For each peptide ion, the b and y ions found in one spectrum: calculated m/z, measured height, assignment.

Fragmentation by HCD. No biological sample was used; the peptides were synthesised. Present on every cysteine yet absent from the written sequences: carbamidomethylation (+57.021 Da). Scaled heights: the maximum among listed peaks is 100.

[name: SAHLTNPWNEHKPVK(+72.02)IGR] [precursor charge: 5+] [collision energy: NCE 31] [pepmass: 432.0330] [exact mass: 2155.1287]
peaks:
159.076/25 "b2"
175.119/88 "y1"
182.452/2 "y4+++"
232.140/9 "y2"
296.135/20 "b3"
345.224/17 "y3"
361.185/3 "b7++"
371.235/8 "y6++"
379.224/14 "y9+++"
409.219/100 "b4"
417.239/20 "y10+++"
435.282/10 "y7++"
454.225/3 "b8++"
510.267/31 "b5"
511.616/60 "y12+++"
537.939/2 "b14+++"
568.333/7 "y9++"
583.313/5 "y14+++"
624.310/10 "b6"
625.354/12 "y10++"
718.394/20 "y11++"
741.462/35 "y6"
1021.485/4 "b9"

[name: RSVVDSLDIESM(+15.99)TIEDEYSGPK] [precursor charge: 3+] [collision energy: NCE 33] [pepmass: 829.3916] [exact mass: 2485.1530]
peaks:
147.113/10 "y1"
244.166/8 "y2"
301.187/17 "y3"
388.219/20 "y4"
436.727/7 "b8++"
442.277/9 "b4"
551.282/13 "y5"
557.304/19 "b5"
601.307/3 "b11++"
644.336/12 "b6"
680.325/13 "y6"
757.420/15 "b7"
795.352/22 "y7"
872.447/100 "b8"
924.395/57 "y8"
985.531/29 "b9"
1037.479/26 "y9"
1114.574/35 "b10"
1138.526/25 "y10"
1201.606/7 "b11"
1348.641/5 "b12"
1372.594/6 "y12"
1501.636/3 "y13"

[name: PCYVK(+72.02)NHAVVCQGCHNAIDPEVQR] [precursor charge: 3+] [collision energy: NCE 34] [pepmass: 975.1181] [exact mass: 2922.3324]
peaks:
175.119/11 "y1"
303.178/4 "y2"
402.246/9 "y3"
628.341/100 "y5"
743.368/8 "y6"
856.452/4 "y7"
927.489/11 "y8"
1041.532/10 "y9"
1178.591/7 "y10"

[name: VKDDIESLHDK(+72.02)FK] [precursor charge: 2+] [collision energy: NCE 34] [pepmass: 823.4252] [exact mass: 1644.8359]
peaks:
147.113/96 "y1"
228.171/39 "b2"
294.181/66 "y2"
343.198/35 "b3"
458.225/40 "b4"
494.297/51 "y3"
609.324/73 "y4"
652.330/28 "y10++"
746.383/78 "y5"
773.891/56 "y12++"
859.467/21 "y6"
946.499/95 "y7"
1075.542/91 "y8"
1152.553/19 "b10"
1188.626/49 "y9"
1303.653/80 "y10"
1352.669/70 "b11"
1418.680/100 "y11"

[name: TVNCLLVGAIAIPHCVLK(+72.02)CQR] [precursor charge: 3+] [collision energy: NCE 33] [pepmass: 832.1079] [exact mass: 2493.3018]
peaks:
175.119/87 "y1"
201.123/100 "b2"
315.166/23 "b3"
857.455/64 "b8"

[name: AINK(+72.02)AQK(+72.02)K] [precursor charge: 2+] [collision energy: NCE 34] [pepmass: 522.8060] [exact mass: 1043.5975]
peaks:
147.113/12 "y1"
185.128/24 "b2"
299.171/8 "b3"
347.229/32 "y2"
373.724/5 "y5++"
430.745/11 "y6++"
475.287/16 "y3"
487.287/2 "y7++"
499.287/9 "b4"
546.325/63 "y4"
570.325/2 "b5"
698.383/1 "b6"
746.441/30 "y5"
860.484/100 "y6"
973.568/1 "y7"

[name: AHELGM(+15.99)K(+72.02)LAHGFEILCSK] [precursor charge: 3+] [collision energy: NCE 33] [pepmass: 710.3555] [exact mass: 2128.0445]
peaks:
147.113/100 "y1"
209.103/92 "b2"
226.119/15 "b4++"
234.145/15 "y2"
338.146/38 "b3"
451.230/18 "b4"
507.260/74 "y4"
508.251/31 "b5"
588.795/50 "b10++"
839.918/27 "y14++"
868.445/19 "b15++"
953.476/36 "y8"
1176.583/58 "b10"

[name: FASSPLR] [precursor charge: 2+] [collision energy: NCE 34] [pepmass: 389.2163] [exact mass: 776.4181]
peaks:
175.119/29 "y1"
219.113/16 "b2"
236.648/1 "y4++"
280.164/3 "y5++"
288.203/4 "y2"
306.145/1 "b3"
385.256/20 "y3"
393.177/1 "b4"
472.288/15 "y4"
559.320/100 "y5"
630.357/54 "y6"